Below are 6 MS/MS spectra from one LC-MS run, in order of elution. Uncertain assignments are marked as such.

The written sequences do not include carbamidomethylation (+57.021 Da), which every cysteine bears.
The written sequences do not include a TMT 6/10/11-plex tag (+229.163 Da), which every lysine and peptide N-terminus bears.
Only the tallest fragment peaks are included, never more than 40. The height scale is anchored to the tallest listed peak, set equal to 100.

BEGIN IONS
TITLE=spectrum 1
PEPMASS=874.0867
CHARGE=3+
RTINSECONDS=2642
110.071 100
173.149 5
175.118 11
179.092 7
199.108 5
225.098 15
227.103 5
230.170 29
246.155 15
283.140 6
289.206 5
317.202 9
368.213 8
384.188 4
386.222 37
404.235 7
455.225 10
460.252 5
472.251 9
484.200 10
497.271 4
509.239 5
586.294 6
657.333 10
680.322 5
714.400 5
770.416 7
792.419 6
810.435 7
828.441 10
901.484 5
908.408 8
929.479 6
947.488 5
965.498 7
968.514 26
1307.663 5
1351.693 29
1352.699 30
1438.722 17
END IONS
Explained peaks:
175.118,y1 +R
246.155,y2 +A
472.251,y4 +PE
657.333,y6 +GQ
770.416,y7 +L
968.514,y9 +PT
1351.693,y13
1438.722,y14 +S
317.202,b1 +S
484.200,b2 +S[Phospho]
680.322,b4 +PV
908.408,b6 +NN
455.225,y4-NH3
386.222,b2-H3PO4
810.435,b6-H3PO4
947.488,b7-H3PO4
586.294,b9-H3PO4^2
289.206,a1
199.108,internal-TP
225.098,internal-HS
227.103,internal-PE
283.140,internal-PGQ
384.188,internal-PGQT
497.271,internal-PTLGQ
110.071,Imm-H
230.170,whole tag
1352.699,y13 isotope
Putative peptide: SS[Phospho]PVNNHHSPGQTPTLGQPEAR
Confidence: fairly high, 90%
Lower-ranked matches: SSPVNNHHS[Phospho]PGQTPTLGQPEAR, very low, 10%
Precursor mass error: -0.4 ppm
Matched intensity: 84%
Observed mass: 2619.238 Da
Order taken from the database: P3-V4, P10-T13, P14-T15, G17-Q18, P19-E20

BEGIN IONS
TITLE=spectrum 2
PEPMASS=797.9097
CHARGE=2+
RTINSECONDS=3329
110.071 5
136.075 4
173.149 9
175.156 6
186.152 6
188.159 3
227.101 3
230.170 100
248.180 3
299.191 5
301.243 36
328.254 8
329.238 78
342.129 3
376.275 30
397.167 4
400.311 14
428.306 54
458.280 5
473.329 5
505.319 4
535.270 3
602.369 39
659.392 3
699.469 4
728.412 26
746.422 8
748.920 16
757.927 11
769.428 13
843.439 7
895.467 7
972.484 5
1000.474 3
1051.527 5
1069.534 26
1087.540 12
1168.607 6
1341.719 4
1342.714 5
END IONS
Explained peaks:
376.275,y1 +K
505.319,y2 +E
602.369,y3 +P
329.238,b1 +V
428.306,b2 +V
769.428,b5 +PED
728.412,y5-H3PO4
843.439,y6-H3PO4
972.484,y7-H3PO4
1069.534,y8-H3PO4
535.270,y8-H3PO4^2
1168.607,y9-H3PO4
895.467,b7-H3PO4
301.243,a1
400.311,a2
748.920,p-H3PO4^2
227.101,internal-PE
342.129,internal-PED
230.170,whole tag
Putative peptide: VVPEDGS[Phospho]PEK
Confidence: high, 99%
Precursor mass error: -0.5 ppm
Matched intensity: 80%
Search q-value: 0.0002
Source protein: A-kinase anchor protein 17A (AKAP17A, Q02040)
Observed mass: 1593.805 Da
Order taken from the database: P3-D5, G6-S7

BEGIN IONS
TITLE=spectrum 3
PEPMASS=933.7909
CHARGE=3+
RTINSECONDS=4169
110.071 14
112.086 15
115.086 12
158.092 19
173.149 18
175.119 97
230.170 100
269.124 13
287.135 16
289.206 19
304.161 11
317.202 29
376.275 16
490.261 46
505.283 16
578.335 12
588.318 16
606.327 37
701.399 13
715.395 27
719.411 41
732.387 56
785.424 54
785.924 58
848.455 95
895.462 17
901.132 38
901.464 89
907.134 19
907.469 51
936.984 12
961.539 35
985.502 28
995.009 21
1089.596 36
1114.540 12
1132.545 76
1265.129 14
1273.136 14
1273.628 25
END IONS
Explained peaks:
175.119,y1 +R
304.161,y2 +E
490.261,y4 +SV
732.387,y6 +IE
1132.545,y10
317.202,b1 +S
505.283,b3 +TS
606.327,b4 +T
719.411,b5 +L
848.455,b6 +E
961.539,b7 +I
1089.596,b8 +Q
715.395,b11^2 +PSR
158.092,y1-NH3
287.135,y2-NH3
1114.540,y10-H2O
588.318,b4-H2O
701.399,b5-H2O
785.424,b13-H3PO4^2
985.502,b17-H3PO4^2
289.206,a1
578.335,a4
901.132,p-H3PO4^3
112.086,Imm-R-NH3
230.170,whole tag
785.924,b13-H3PO4^2 isotope
901.464,p-H3PO4^3 isotope
Putative peptide: STSTLEIQPSRAS[Phospho]PTSDIESVER
Confidence: high, 98%
Precursor mass error: -1.0 ppm
Matched intensity: 82%
Source protein: DDB1- and CUL4-associated factor 5 (DCAF5, Q96JK2)
Observed mass: 2798.351 Da
Order taken from the database: T2-S3, P9-R11, A12-S13, P14-D17, I18-E19, S20-V21

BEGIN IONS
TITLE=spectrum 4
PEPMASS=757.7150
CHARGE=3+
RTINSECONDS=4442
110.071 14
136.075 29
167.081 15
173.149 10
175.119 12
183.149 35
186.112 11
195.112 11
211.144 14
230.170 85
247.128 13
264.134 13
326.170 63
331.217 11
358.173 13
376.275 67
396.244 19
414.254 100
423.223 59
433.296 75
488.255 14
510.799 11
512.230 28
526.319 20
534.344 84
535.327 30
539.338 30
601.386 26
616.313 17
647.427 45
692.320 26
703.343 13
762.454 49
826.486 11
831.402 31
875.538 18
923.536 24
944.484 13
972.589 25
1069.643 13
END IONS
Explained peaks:
376.275,y1 +K
433.296,y2 +G
534.344,y3 +T
647.427,y4 +L
762.454,y5 +D
875.538,y6 +L
972.589,y7 +P
1069.643,y8 +P
535.327,y8^2
331.217,b1 +T
512.230,b2 +T[Phospho]
526.319,y8-H2O^2
414.254,b2-H3PO4
692.320,b4-H2O
183.149,internal-PL-CO
195.112,internal-PP
211.144,internal-PL
326.170,internal-PLD
423.223,internal-PPLD
230.170,whole tag
Putative peptide: TT[Phospho]PTM[Oxidation]SEEPPLDLTGK
Confidence: high, 98%
Precursor mass error: +3.2 ppm
Matched intensity: 72%
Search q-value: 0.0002
Source protein: Signal-induced proliferation-associated 1-like protein 3 (SIPA1L3, O60292)
Observed mass: 2270.123 Da
Order taken from the database: P3-E8

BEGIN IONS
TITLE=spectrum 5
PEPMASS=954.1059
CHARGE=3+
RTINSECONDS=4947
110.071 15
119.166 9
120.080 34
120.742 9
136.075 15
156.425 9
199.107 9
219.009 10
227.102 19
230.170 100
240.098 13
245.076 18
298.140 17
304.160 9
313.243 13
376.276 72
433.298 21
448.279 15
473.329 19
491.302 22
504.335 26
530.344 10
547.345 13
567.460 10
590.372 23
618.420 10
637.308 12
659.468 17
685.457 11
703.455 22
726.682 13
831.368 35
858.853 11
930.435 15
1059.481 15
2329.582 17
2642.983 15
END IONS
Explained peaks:
376.276,y1 +K
491.302,y2 +D
590.372,y3 +V
703.455,y4 +L
831.368,b5
930.435,b6 +V
1059.481,b7 +E
120.080,Imm-F
230.170,whole tag
Putative peptide: NQEDDVEQPFNDS[Phospho]GCLLVDK
Confidence: fairly high, 90%
Precursor mass error: -2.8 ppm
Matched intensity: 47%
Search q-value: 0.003
Source protein: Claspin (CLSPN, Q9HAW4)
Observed mass: 2859.296 Da
Order taken from the database: N1-D5, Q8-L16

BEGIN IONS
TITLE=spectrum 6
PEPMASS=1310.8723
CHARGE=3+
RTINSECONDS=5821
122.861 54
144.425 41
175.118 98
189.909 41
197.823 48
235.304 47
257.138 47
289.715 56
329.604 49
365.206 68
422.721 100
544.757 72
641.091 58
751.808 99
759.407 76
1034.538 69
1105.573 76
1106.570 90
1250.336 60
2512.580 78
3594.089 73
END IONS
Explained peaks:
175.118,y1 +R
759.407,y7
1034.538,y9 +QF
1105.573,y10 +A
365.206,b4^2
422.721,b5^2 +D
544.757,b7^2 +ED
751.808,b11-H3PO4^2
1106.570,y10 isotope
Putative peptide: VREDDEDS[Phospho]DDDGSDEEIDES[Phospho]LAAQFLNSGNVR
Confidence: low, 50%
Lower-ranked matches: VREDDEDS[Phospho]DDDGS[Phospho]DEEIDESLAAQFLNSGNVR, very low, 35%
Source protein: E3 ubiquitin-protein ligase TRIP12 (TRIP12, Q14669)
Observed mass: 3929.595 Da

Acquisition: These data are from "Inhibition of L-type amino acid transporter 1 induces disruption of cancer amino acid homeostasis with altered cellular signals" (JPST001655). organism=Homo sapiens. Recorded for this sample: material: biliary tract cancer cells; strain: KKU-100; time: 15 min; extract: Fe(III)-IMAC phosphopeptide enrichment. The digestion used trypsin. Spectra were acquired on Q Exactive.